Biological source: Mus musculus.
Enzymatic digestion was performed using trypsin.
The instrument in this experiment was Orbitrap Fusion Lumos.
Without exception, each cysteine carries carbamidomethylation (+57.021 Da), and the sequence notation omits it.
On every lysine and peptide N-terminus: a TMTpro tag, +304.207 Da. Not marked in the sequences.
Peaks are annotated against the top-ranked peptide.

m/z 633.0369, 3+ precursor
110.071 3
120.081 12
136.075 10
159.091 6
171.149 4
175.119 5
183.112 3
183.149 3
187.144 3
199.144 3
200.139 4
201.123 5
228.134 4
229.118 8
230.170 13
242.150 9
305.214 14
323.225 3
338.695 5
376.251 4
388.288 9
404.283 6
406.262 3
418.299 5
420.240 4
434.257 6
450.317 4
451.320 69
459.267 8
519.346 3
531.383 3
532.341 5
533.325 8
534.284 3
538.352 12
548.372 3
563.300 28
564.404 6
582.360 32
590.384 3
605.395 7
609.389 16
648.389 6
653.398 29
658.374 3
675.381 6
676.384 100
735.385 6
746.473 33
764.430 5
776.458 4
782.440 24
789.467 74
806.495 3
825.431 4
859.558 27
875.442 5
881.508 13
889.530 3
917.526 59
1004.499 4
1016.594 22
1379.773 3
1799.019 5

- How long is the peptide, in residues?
  A total of 11 residues.

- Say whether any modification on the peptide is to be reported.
  Nope.

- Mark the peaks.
  451.32 -> y1, 582.36 -> y2, 653.40 -> y3, 782.44 -> y4, 881.51 -> y5, 434.26 -> b1, 563.30 -> b2, 676.38 -> b3, 789.47 -> b4, 917.53 -> b5, 1016.59 -> b6, 764.43 -> y4-H2O, 658.37 -> b3-H2O, 406.26 -> a1, 648.39 -> a3, 889.53 -> a5, 171.15 -> VV-CO internal, 199.14 -> VV internal, 200.14 -> QV-CO internal, 201.12 -> VE-CO internal, 228.13 -> QV internal, 229.12 -> VE internal, 242.15 -> LQ internal, 305.21 -> cleaved tag

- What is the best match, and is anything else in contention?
  1. EELLQVVEAMK [99%]

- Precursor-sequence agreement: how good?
  Theory gives m/z 633.0369; the error is then +0.1 ppm.

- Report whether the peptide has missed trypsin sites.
  None.

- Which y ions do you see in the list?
  y1, y2, y3, y4 and y5.